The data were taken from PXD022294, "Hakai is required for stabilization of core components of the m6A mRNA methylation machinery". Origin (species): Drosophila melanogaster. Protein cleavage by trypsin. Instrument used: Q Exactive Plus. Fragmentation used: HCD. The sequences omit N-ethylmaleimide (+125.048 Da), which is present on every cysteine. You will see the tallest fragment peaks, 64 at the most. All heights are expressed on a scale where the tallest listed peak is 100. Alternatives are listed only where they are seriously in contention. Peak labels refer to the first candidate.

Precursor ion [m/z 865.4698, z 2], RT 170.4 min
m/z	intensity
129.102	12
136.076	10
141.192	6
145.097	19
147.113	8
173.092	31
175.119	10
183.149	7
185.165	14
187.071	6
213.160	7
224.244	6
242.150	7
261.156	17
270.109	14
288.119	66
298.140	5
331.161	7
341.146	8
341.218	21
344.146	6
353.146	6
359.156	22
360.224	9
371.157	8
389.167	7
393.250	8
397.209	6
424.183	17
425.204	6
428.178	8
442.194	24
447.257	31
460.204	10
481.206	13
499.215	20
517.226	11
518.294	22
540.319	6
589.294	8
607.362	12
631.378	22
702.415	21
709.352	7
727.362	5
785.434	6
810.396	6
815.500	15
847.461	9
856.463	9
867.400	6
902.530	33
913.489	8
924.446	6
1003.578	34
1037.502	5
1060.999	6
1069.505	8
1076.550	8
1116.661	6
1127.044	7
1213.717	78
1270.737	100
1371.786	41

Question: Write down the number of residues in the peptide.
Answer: 18 residues long.

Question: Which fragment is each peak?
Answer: y1+ (147.11) | y2+ (261.16) | y3+ (360.22) | y4+ (447.26) | y5+ (518.29) | y6+ (631.38) | y7+ (702.42) | y8+ (815.50) | y9+ (902.53) | y10+ (1003.58) | y11+ (1116.66) | y12+ (1213.72) | y12++ (607.36) | y13+ (1270.74) | y14+ (1371.79) | b2+ (173.09) | b3+ (288.12) | b4+ (359.16) | b5+ (460.20) | b6+ (517.23) | b8+ (727.36) | y1-H2O+ (129.10) | b3-H2O+ (270.11) | b4-H2O+ (341.15) | b5-H2O+ (442.19) | b6-H2O+ (499.22) | b8-H2O+ (709.35) | b9-H2O+ (810.40) | a2+ (145.10) | a4+ (331.16) | p-H2O++ (856.46) | int AD (187.07)

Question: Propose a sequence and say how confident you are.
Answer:
1) TADATGPLTSLALASVNK: 0.99

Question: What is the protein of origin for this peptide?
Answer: Golgi-specific brefeldin A-resistance guanine nucleotide exchange factor 1 (garz, A1Z8W8), residues 76 to 93.

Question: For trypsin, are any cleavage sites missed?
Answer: Count: 0.